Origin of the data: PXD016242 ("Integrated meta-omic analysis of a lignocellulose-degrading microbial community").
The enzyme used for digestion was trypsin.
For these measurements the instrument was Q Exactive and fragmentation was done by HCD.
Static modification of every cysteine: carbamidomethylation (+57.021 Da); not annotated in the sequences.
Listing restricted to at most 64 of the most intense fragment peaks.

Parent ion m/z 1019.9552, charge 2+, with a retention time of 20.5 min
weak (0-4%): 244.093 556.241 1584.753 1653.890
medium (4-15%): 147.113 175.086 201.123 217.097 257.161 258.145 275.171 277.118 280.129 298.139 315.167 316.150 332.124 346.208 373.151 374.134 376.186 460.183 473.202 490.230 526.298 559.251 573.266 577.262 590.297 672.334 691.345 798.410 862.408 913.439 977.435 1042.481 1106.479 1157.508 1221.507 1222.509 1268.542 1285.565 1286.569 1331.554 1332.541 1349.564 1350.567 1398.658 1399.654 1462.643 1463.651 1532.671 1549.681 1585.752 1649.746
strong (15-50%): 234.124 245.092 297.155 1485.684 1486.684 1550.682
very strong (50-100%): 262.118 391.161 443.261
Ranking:
  NFEVSIQDEDGNTM(+15.99)PAQK [very high]
Modified residues: oxidation on M14; Calculated mass: 2037.8949 Da; Mass error: +0.4 ppm; Explained intensity: 92%; Bond coverage: 15 of 17; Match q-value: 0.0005; Protein's organism: Acetivibrio thermocellus
Peak labels:
147.11,y1
201.12,int(SI)
234.12,a2
244.09,int(QD)
245.09,b2-NH3
257.16,y2-H2O
258.15,y2-NH3
262.12,b2
275.17,y2
277.12,int(FE)
297.16,int(PAQ)
298.14,int(EVS-H2O)
316.15,int(EVS)
346.21,y3
373.15,b3-H2O
374.13,b3-NH3
376.19,int(FEV)
391.16,b3
443.26,y4
460.18,int(NTM(+15.99)P)
473.20,b4-NH3
490.23,b4
526.30,y5-CH4SO
559.25,b5-H2O
573.27,y5-NH3
577.26,b5
590.30,y5
672.33,b6-H2O
691.35,y6
798.41,y8-CH4SO
862.41,y8
913.44,y9-CH4SO
977.44,y9
1042.48,y10-CH4SO
1106.48,y10
1157.51,y11-CH4SO
1221.51,y11
1222.51,y11 M+1
1285.57,y12-CH4SO
1286.57,y12-CH4SO M+1
1332.54,y12-NH3
1349.56,y12
1350.57,y12 M+1
1398.66,y13-CH4SO
1399.65,y13-CH4SO M+1
1462.64,y13
1463.65,y13 M+1
1485.68,y14-CH4SO
1486.68,y14-CH4SO M+1
1549.68,y14
1550.68,y14 M+1
1584.75,y15-CH4SO
1585.75,y15-CH4SO M+1